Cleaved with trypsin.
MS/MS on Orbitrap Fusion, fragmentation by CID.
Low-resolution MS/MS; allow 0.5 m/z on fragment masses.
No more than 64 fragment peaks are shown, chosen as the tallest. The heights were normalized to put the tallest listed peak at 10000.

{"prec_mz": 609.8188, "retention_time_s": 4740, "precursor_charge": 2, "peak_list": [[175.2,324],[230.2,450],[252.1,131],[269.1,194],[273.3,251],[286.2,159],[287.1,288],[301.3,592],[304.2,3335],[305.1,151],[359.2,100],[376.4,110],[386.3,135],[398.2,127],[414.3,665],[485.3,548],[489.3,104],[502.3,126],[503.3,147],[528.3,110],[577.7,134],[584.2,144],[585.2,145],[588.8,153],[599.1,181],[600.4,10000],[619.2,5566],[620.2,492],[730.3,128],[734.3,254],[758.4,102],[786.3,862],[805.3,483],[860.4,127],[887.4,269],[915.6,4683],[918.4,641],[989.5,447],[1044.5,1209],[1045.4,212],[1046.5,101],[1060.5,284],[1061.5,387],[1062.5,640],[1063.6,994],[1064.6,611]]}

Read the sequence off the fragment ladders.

Precursor m/z 609.8188, charge 2+, neutral mass 1217.623 Da.

Starting from water plus a proton (19.018), the y series reads from the C-terminus:
y1 175.2: +156.2 = R
y2 304.2: +129.0 = E
y4 619.2: +315.0 = possibly E + W (order not shown)
y5 734.3: +115.1 = D
y6 805.3: +71.0 = A
y7 918.4: +113.1 = L/I
From the final y ion to the whole peptide (MH+): 300.2 = A with the terminal +229.16

b ions, from the N-terminus, starting at a proton (1.007):
b2 414.3: +413.3 = possibly A + L/I, or P + S, after taking off the terminal +229.16 (order not shown)
b3 485.3: +71.0 = A
b4 600.4: +115.1 = D
b5 786.3: +185.9 = W
b6 915.6: +129.3 = E
b7 1044.5: +128.9 = E
(MH+ - H2O) less the final b ion: 156.1 = R

Calculated mass 1217.624 Da; matched peptide [TMT6plex]-ALADWEER. The mass differences alone cannot distinguish L from I.

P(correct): 0.99
Annotation: {"y1": 175.2, "y2": 304.2, "y4": 619.2, "y5": 734.3, "y6": 805.3, "y7": 918.4, "b2": 414.3, "b3": 485.3, "b4": 600.4, "b5": 786.3, "b6": 915.6, "b7": 1044.5, "y2-NH3": 287.1, "a1": 273.3, "a6": 887.4, "y4 isotope": 620.2, "b7 isotope": 1045.4}